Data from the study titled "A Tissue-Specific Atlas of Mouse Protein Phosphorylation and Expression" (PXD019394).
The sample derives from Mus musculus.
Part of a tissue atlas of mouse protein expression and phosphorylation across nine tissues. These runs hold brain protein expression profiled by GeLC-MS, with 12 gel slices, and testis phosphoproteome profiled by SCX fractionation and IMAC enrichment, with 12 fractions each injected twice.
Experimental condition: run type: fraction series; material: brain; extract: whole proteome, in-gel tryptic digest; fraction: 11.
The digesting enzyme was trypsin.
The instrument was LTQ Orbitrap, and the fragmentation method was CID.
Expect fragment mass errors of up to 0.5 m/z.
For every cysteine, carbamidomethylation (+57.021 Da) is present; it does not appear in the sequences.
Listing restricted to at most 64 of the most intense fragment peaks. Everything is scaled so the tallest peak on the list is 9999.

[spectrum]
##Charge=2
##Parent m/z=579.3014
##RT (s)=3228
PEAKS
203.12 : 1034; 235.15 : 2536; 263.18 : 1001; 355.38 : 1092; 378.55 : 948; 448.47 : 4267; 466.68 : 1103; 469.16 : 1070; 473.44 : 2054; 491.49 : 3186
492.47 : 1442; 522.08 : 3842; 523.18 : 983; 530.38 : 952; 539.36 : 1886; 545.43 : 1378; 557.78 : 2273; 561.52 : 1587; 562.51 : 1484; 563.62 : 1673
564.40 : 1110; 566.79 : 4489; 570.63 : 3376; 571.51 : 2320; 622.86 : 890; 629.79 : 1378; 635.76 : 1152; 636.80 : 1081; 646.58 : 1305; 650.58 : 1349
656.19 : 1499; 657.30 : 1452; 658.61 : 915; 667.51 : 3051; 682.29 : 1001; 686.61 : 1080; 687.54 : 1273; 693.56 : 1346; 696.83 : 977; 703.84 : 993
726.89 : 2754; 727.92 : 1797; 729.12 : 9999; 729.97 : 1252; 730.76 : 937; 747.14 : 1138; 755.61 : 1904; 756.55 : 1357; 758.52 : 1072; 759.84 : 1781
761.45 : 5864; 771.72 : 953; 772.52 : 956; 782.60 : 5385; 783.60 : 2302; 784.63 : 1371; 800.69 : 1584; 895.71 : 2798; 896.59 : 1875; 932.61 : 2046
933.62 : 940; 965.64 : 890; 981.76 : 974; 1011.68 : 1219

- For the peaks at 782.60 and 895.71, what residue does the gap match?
  Observed 113.11, residue mass 113.08, matched to leucine or isoleucine (L/I).

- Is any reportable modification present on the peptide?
  None to report.

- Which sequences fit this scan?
  * DFIDQALAHK | 99%

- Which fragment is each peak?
  235.15 a2, 263.18 b2, 355.38 y3, 448.47 y8++, 473.44 b4-H2O, 491.49 b4, 522.08 y9++, 539.36 y5, 570.63 parent-H2O++, 667.51 y6, 782.60 y7, 783.60 y7 isotope, 895.71 y8, 896.59 y8 isotope, 1011.68 b9

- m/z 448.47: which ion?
  The peak at m/z 448.47 comes from y8++, that is, the last 8 residues (IDQALAHK), charge 2+.

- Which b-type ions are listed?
  b2, b4 and b9.

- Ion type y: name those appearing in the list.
  y3, y5, y6, y7, y8 and y9.